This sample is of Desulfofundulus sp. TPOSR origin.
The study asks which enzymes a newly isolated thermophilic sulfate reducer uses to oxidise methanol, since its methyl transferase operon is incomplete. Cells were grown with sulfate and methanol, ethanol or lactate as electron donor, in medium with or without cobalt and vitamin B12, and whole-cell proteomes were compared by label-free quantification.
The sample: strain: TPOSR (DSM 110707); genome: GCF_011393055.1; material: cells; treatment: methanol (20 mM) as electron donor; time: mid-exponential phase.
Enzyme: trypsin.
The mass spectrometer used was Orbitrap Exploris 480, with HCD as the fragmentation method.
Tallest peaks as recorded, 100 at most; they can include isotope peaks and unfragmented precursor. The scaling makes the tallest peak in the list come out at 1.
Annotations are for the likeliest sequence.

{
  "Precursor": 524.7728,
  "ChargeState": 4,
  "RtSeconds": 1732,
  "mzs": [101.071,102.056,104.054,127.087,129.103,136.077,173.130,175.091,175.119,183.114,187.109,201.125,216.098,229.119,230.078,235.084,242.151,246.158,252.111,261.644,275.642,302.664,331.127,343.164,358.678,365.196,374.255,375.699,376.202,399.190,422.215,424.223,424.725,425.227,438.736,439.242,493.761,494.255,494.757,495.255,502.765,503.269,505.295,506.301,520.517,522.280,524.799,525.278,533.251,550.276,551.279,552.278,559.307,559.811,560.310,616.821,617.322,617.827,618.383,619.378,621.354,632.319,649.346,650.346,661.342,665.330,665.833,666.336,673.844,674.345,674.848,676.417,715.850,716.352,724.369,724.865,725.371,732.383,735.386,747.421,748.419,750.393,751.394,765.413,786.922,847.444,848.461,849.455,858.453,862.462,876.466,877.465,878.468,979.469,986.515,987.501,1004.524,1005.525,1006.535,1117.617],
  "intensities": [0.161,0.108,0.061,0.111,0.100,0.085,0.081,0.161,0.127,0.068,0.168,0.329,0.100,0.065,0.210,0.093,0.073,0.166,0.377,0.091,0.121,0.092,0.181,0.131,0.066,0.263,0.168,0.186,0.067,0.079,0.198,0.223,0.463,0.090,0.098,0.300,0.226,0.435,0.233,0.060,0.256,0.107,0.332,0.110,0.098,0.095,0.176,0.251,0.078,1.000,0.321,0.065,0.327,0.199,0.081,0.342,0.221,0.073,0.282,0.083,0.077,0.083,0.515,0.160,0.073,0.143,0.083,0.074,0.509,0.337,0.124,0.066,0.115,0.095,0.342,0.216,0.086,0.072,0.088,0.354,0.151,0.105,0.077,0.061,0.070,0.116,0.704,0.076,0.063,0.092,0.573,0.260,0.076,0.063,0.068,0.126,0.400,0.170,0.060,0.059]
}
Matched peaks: b5 at 550.276 | y7 at 876.466 | b6 at 649.346 | y11(2+) at 673.844 | y8-17(2+) at 494.255 | y8 at 1004.524 | b2 at 252.111 | y6 at 747.421 | y10(2+) at 616.821 | y12(2+) at 724.369 | y11(2+) M+1 at 674.345 | y4 at 505.295 | internal-VT at 201.125 | y9(2+) at 559.307 | b5 M+1 at 551.279 | y5 at 618.383 | b3 at 365.196 | y7 M+1 at 877.465 | y8(2+) at 502.765 | y8-17(2+) M+1 at 494.757 | y8-18(2+) at 493.761 | y10(2+) M+1 at 617.322 | y12(2+) M+1 at 724.865 | internal-ND at 230.078 | y9(2+) M+1 at 559.811 | b4 at 422.215 | b7(2+) at 375.699 | internal-TND at 331.127 | y8 M+1 at 1005.525 | y3 at 374.255 | y2 at 246.158 | Imm-Q at 101.071 | b6 M+1 at 650.346 | y6 M+1 at 748.419 | y11-17(2+) at 665.330 | internal-NDL at 343.164 | y1 at 175.119 | y8-17 at 987.501 | y11(2+) M+2 at 674.848 | b5(2+) at 275.642 | y12-17(2+) at 715.850 | y4 M+1 at 506.301 | Imm-E at 102.056 | y8(2+) M+1 at 503.269 | b7 at 750.393 | internal-TN at 216.098 | y7(2+) at 438.736 | precursor-17(4+) at 520.517 | y12-17(2+) M+1 at 716.352 | a5 at 522.280 | b2-17 at 235.084 | y12(2+) M+2 at 725.371 | y11-17(2+) M+1 at 665.833 | b6-17 at 632.319 | internal-VT-28 at 173.130 | y9(2+) M+2 at 560.310 | b5-17 at 533.251 | b7 M+1 at 751.394 | a6 at 621.354 | y7 M+2 at 878.468 | y11-17(2+) M+2 at 666.336 | internal-LQ at 242.151 | y17(3+) at 661.342 | y10(2+) M+2 at 617.827 | b7-18 at 732.383 | y8-18 at 986.515 | internal-VT-18 at 183.114 | b7(2+) M+1 at 376.202 | b5 M+2 at 552.278 | internal-DL at 229.119 | b9 at 979.469 | y7-18 at 858.453 | Imm-M at 104.054 | y8-17(2+) M+2 at 495.255 | y8 M+2 at 1006.535 | y9 at 1117.617
ID: NHLGQVTNDLQEEIMKAR (confidence 99%)
Modifications: none
Formula: C87H146N28O30S
Calculated mass: 2095.0480 Da
Precursor mass error: +6.7 ppm
Neutral mass: 2095.062 Da
Termini: one end was not made by the enzyme
Residues whose order the peaks leave open: none